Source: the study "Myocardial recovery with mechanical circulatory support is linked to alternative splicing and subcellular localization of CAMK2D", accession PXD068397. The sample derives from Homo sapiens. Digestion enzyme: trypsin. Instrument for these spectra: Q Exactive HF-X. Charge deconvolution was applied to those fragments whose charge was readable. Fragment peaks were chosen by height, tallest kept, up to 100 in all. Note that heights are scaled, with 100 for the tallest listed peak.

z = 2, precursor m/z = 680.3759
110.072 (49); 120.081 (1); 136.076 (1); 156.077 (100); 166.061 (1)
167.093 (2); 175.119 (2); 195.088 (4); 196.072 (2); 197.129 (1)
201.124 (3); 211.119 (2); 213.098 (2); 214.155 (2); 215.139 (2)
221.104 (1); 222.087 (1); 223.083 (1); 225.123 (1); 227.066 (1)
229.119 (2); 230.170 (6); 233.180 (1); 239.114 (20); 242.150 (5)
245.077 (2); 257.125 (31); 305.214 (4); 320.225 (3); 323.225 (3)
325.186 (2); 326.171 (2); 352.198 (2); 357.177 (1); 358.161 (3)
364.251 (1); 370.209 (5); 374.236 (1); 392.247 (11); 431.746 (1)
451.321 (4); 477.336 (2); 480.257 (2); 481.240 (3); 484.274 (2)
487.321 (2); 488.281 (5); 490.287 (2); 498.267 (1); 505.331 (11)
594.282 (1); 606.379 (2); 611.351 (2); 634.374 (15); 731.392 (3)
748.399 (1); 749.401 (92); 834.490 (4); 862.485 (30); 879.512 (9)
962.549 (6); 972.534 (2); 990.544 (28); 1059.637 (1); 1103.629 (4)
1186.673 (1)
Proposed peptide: [+304.2071]-SLEDLQLTH (near certain)
Modified residues: a TMTpro tag on the N-terminus
Chemical formula: C53[13C]7H99N13[15N]2O20
Calculated monoisotopic mass: 1358.7366 Da
Matched intensity: 88%
Species: Homo sapiens
Specificity: one end was not made by the enzyme
Peaks accounted for:
156.077  y1
257.125  y2
370.209  y3
498.267  y4
611.351  y5
392.247  b1
505.331  b2
634.374  b3
749.401  b4
862.485  b5
990.544  b6
1103.629  b7
239.114  y2-H2O
352.198  y3-H2O
480.257  y4-H2O
481.240  y4-NH3
487.321  b2-H2O
731.392  b4-H2O
972.534  b6-H2O
1186.673  b8-H2O
364.251  a1
477.336  a2
606.379  a3
834.490  a5
962.549  a6
197.129  internal-LT-H2O
201.124  internal-DL-CO
214.155  internal-LQ-CO
215.139  internal-LT
227.066  internal-ED-H2O
229.119  internal-DL
242.150  internal-LQ
245.077  internal-ED
357.177  internal-DLQ
358.161  internal-LED
110.072  immonium H
305.214  tag ion